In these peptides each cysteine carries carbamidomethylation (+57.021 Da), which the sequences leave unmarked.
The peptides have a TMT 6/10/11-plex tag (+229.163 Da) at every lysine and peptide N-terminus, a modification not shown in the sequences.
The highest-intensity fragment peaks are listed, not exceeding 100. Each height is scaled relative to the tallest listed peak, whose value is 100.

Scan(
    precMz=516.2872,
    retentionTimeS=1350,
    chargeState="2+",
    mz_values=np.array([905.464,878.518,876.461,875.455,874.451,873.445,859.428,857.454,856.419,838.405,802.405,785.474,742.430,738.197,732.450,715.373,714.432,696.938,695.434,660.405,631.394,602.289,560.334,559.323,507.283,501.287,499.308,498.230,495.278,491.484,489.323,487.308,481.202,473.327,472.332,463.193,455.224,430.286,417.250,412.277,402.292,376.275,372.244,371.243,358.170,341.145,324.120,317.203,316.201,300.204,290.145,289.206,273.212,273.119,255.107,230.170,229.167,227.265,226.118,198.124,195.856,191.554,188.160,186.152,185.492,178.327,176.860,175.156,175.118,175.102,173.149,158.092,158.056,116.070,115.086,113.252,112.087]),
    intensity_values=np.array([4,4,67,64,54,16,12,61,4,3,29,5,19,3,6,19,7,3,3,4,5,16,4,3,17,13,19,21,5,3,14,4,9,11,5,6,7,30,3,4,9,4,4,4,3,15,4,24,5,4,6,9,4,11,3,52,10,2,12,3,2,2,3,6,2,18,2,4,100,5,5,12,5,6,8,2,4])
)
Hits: {"SLSPQDR": 0.65}
Precursor neutral mass: 1030.560 Da
Fragment matches: R-NH3 immonium at 112.087, y1-NH3 at 158.092, y1 at 175.118, internal PQ-CO at 198.124, internal PQ at 226.118, whole tag at 230.170, y2-NH3 at 273.119, a1 at 289.206, y2 at 290.145, b1 at 317.203, internal PQD at 341.145, a2 at 402.292, b2-H2O at 412.277, b2 at 430.286, a3 at 489.323, y4-NH3 at 498.230, b3-H2O at 499.308, precursor-H2O^2+ at 507.283, y5 at 602.289, a5 at 714.432, y6 at 715.373, b5 at 742.430, b6 at 857.454

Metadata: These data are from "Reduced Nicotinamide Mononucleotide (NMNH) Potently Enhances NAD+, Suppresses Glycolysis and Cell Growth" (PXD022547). Organism of origin: Homo sapiens. Experimental condition: material: cultured cells. Proteolysis was carried out with trypsin. Note that the data were acquired on Orbitrap Fusion Lumos with HCD fragmentation.